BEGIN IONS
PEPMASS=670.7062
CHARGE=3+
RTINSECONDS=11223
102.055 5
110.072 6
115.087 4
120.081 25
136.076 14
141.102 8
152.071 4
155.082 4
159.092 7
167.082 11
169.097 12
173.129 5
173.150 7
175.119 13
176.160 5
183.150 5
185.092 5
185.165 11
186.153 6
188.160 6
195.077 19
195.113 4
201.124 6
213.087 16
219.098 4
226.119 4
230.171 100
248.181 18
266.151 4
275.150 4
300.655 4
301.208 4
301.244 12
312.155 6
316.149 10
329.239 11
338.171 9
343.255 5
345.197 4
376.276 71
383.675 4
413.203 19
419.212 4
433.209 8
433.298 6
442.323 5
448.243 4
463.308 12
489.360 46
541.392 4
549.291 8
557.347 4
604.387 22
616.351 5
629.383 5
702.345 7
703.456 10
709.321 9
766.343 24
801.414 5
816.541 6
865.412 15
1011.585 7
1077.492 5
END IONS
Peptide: (tmt)-M(ox)ATC(cam)GVETVIVDLK(tmt)
Conf.: 99%
Monoisotopic mass: 2009.0943 Da
Bonds covered: 10 of 13
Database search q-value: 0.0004
Species: Emiliania huxleyi
Neutral mass: 2009.097 Da
Peaks accounted for:
| m/z | ion |
|---|---|
| 102.055 | Imm-E |
| 230.171 | whole tag |
| 376.276 | y1 |
| 448.243 | b2 |
| 489.360 | y2 |
| 549.291 | b3 |
| 604.387 | y3 |
| 702.345 | b5-CH4SO |
| 703.456 | y4 |
| 709.321 | b4 |
| 766.343 | b5 |
| 801.414 | b6-CH4SO |
| 816.541 | y5 |
| 865.412 | b6 |
| 1077.492 | b8-H2O |

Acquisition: Source organism: Emiliania huxleyi. Proteins were cut into peptides with trypsin. The peptide ions were fragmented by HCD; the mass spectrometer was Q Exactive HF.